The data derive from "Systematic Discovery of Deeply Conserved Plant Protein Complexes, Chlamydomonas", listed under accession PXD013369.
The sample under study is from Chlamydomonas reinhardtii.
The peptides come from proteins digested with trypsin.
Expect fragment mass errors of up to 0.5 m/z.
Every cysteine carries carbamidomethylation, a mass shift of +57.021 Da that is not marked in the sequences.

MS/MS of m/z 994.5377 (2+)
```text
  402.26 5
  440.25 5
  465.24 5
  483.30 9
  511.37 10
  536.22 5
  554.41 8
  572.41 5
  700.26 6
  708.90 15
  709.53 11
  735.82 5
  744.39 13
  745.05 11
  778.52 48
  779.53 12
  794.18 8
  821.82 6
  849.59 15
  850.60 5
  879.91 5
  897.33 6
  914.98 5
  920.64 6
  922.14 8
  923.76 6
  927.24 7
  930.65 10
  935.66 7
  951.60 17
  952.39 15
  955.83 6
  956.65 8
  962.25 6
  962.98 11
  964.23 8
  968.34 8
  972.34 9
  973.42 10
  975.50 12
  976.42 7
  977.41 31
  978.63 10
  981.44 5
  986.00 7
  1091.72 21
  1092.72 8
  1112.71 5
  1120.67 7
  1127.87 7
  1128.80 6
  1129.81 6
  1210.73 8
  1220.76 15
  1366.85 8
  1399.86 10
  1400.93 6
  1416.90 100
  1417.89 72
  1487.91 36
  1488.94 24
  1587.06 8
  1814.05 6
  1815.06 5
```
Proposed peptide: AASTAVAPVENGAAPAVAHKR (0.99)
Mods: none; Error: +0.5 ppm; Matched intensity: 65%; Termini: one end was not made by the enzyme; Stretches of unproven order: S3-A5, P8-V9, P15-V17, H19-K20
Peak assignments:
402.26  b5
440.25  y3
483.30  b6-H2O
511.37  y4
554.41  b7-H2O
572.41  b7
708.90  y14++
744.39  y15++
778.52  y7
779.53  y7 iso1
794.18  y16++
849.59  y8
850.60  y8 iso1
920.64  y9
923.76  y19++
977.41  y10
1091.72  y11
1092.72  y11 iso1
1210.73  b14
1220.76  y12
1399.86  y14-NH3
1400.93  y14-NH3 iso1
1416.90  y14
1417.89  y14 iso1
1487.91  y15
1488.94  y15 iso1
1587.06  y16
1814.05  b20
1815.06  b20 iso1